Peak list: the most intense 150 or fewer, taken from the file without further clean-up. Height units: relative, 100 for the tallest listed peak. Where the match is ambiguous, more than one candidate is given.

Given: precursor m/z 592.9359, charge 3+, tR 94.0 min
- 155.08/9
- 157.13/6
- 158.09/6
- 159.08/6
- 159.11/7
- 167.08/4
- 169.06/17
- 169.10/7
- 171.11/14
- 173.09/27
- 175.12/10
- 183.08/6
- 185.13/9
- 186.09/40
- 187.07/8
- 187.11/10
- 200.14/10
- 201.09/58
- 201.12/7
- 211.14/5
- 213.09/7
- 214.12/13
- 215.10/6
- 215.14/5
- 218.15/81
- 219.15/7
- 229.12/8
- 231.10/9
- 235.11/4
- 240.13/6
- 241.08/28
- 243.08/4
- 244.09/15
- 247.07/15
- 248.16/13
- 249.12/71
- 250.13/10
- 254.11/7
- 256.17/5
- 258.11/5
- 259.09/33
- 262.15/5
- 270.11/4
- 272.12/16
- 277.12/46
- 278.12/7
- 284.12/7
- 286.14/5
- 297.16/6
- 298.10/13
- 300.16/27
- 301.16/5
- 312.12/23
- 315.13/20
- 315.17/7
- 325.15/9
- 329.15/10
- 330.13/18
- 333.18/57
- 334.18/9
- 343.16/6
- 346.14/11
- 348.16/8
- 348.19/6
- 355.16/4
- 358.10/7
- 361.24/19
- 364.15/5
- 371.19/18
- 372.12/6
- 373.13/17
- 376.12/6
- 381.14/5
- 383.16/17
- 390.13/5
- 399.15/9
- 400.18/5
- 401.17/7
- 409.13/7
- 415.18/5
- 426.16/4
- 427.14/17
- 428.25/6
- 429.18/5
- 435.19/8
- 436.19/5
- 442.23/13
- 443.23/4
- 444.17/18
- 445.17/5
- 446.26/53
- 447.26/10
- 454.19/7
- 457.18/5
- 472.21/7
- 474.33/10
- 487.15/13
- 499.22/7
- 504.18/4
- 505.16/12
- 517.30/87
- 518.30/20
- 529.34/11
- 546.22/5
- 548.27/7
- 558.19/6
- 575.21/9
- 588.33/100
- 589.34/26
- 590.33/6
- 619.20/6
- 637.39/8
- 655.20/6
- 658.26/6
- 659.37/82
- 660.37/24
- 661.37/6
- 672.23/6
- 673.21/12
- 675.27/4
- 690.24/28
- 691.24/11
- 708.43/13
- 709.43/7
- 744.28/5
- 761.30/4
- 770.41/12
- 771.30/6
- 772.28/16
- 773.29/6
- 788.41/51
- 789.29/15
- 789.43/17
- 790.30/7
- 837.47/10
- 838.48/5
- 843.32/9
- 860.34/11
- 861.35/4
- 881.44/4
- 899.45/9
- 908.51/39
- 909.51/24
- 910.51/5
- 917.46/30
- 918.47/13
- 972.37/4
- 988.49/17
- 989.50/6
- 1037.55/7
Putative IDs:
1. ANEEMDVAEEAAALDAK (secure, 99%)
Modified residues: none; Molecular formula: C72H117N19O31S; Error: -1.4 ppm; Bonds covered: 14 of 16; Source protein: Acetyl-coenzyme A carboxylase carboxyl transferase subunit alpha (accA, Q5LME7); Protein positions: 27-43; Taxon: Ruegeria pomeroyi; Precursor neutral mass: 1775.786 Da; Order taken from the database: A1-N2, A16-K17
Assigned peaks: AL-CO internal 157.13, a2 158.09, DA-CO internal 159.08, b2-NH3 169.06, VA internal 171.11, AE-CO internal 173.09, AE-H2O internal 183.08, AL internal 185.13, b2 186.09, DA internal 187.07, DV-CO internal 187.11, y2-H2O 200.14, AE internal 201.09, y2-NH3 201.12, AAA internal 214.12, DV internal 215.10, y2 218.15, y2 isotope 219.15, LD internal 229.12, EE-CO internal 231.10, EE-H2O internal 241.08, NE internal 244.09, MD internal 247.07, EAA-H2O internal 254.11, AAL internal 256.17, EE internal 259.09, EAA internal 272.12, DVA internal 286.14, b3-NH3 298.10, VAE internal 300.16, VAE internal isotope 301.16, AEE-H2O internal 312.12, b3 315.13, y3-H2O 315.17, AEE internal 330.13, y3 333.18, y3 isotope 334.18, EAAA internal 343.16, MDV internal 346.14, EMD-H2O internal 358.10, AALD internal 371.19, EEM-H2O internal 372.12, NEE internal 373.13, EMD internal 376.12, EEM internal 390.13, AEEA internal 401.17, DVAE internal 415.18, b4-H2O 426.16, b4-NH3 427.14, y4-H2O 428.25, b4 444.17, b4 isotope 445.17, y4 446.26, y4 isotope 447.26, NEEM internal 504.18, EEMD internal 505.16, y5 517.30, y5 isotope 518.30, b5-NH3 558.19, b5 575.21, y6 588.33, y6 isotope 589.34, y7 659.37, y7 isotope 660.37, b6-H2O 672.23, b6-NH3 673.21, b6 690.24, b6 isotope 691.24, y8-H2O 770.41, b7-H2O 771.30, b7-NH3 772.28, b7-NH3 isotope 773.29, y8 788.41, b8-NH3 843.32, b8 860.34, b8 isotope 861.35, y9-H2O 899.45, y9 917.46, y9 isotope 918.47, y10 988.49, y10 isotope 989.50
Likely interfering peptide: FEAEAYILTK [z=2] - y2 248.16, b2 277.12, b3 348.16, y3 361.24, y4 474.33, y5 637.39, y6 708.43, y7 837.47, y8 908.51, y9 1037.55

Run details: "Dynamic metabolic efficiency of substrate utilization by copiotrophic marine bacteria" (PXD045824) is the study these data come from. Species listed for the study: Alteromonas macleodii and Ruegeria pomeroyi DSS-3. Sample details: strain: DSS-3; material: cells; medium: acetate. Digested with trypsin. The spectra were recorded on Orbitrap Fusion.